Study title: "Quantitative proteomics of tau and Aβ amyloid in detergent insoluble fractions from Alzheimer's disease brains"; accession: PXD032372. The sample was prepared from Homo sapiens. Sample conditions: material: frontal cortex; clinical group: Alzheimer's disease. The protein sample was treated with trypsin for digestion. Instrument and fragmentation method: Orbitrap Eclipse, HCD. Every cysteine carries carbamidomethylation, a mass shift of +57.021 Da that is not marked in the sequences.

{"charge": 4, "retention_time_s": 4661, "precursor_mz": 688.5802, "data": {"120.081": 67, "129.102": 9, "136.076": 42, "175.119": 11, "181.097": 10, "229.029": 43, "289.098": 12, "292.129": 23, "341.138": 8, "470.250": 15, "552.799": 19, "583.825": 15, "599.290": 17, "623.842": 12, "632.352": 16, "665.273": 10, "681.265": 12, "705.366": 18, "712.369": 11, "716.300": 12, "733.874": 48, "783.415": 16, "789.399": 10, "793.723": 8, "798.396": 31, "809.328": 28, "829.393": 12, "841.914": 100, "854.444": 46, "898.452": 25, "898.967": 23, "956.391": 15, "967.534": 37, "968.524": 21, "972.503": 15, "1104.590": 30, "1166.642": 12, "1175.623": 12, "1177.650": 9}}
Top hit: YQTQCQFLSEGYAAHLAALEASHR (high)
Modified residues: only the fixed ones
Molecular formula: C120H179N35O38S
Calculated monoisotopic mass: 2750.2871 Da
Bonds covered: 18 of 23
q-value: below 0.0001
Protein: Membrane-associated phosphatidylinositol transfer protein 3 (PITPNM3, Q9BZ71)
Species: Homo sapiens
Neutral mass: 2750.292 Da
Order taken from the database: Y1-Q2, T3-C5, A21-H23
Peaks accounted for:
* 175.119 = y(1)
* 470.250 = y(4)
* 599.290 = y(5)
* 712.369 = y(6)
* 783.415 = y(7)
* 854.444 = y(8)
* 967.534 = y(9)
* 1104.590 = y(10)
* 552.799 = y(10)²⁺
* 1175.623 = y(11)
* 623.842 = y(12)²⁺
* 705.366 = y(13)²⁺
* 733.874 = y(14)²⁺
* 798.396 = y(15)²⁺
* 841.914 = y(16)²⁺
* 898.452 = y(17)²⁺
* 292.129 = b(2)
* 681.265 = b(5)
* 809.328 = b(6)
* 956.391 = b(7)
* 789.399 = y(15)-H2O²⁺
* 289.098 = int. QC
* 120.081 = imm. F
* 136.076 = imm. Y